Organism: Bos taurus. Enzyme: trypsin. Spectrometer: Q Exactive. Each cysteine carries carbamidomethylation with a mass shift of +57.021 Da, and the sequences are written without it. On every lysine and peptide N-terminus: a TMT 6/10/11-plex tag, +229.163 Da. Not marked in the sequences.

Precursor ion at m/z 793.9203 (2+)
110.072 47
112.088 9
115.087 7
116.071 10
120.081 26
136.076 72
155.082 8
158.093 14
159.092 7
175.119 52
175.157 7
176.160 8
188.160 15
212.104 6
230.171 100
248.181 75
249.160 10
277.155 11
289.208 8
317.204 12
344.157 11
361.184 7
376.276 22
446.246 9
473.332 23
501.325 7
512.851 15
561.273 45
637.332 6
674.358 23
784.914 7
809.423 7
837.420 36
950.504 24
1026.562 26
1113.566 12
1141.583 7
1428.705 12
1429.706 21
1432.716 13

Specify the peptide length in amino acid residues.
The peptide is 11 residues long.

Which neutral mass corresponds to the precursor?
Neutral mass: 1585.826 Da; formula: (m/z − 1.00728) × 2.

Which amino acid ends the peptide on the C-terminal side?
The residue is arginine (R).

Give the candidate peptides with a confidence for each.
SEDLYLYLGER, probability 99%

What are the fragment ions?
| m/z | ion |
|---|---|
| 230.17 | cleaved tag |
| 136.08 | immonium Y |
| 175.12 | y1 |
| 561.27 | b3 |
| 837.42 | b5 |
| 1026.56 | y8 |
| 950.50 | b6 |
| 674.36 | b4 |
| 158.09 | y1-NH3 |
| 1113.57 | b7 |
| 317.20 | b1 |
| 277.16 | int(LY) |
| 344.16 | y3-NH3 |
| 249.16 | int(LY-CO) |
| 446.25 | b2 |
| 112.09 | immonium R-NH3 |
| 289.21 | a1 |
| 361.18 | y3 |
| 784.91 | precursor-H2O^2 |
| 1141.58 | y9 |
| 809.42 | a5 |
| 637.33 | y5 |

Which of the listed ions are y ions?
y1, y3, y5, y8 and y9.

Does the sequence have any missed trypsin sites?
Missed cleavages: none.